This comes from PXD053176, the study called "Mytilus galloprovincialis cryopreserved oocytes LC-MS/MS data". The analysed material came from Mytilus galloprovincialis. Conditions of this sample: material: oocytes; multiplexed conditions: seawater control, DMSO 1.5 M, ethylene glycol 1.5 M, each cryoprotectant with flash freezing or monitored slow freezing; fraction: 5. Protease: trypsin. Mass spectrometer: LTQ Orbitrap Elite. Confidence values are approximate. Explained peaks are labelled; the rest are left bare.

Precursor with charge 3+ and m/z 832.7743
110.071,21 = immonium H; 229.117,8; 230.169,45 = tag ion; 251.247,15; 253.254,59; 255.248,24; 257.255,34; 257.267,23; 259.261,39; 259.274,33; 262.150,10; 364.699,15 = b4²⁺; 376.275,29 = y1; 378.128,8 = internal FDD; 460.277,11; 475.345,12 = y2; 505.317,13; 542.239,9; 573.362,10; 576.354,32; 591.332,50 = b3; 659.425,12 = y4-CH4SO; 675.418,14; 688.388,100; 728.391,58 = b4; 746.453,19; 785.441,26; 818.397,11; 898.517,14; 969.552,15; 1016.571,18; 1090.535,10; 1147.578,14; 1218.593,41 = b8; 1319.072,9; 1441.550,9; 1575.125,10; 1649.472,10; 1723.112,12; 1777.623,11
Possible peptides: {"(+229.16)-FVDHIFDDVVIDEM(+15.99)TVK(+229.16)": "90%"}
PTMs: a TMT 6/10/11-plex tag on the N-terminus, oxidation on M14 and a TMT 6/10/11-plex tag on K17
Precursor error: -0.5 ppm
Intensity explained: 32%
From protein: Dolichyl-diphosphooligosaccharide--protein glycosyltransferase subunit 1 (MGAL_10B066712, A0A8B6DCU4)
Species: Mytilus galloprovincialis
Neutral mass: 2495.301 Da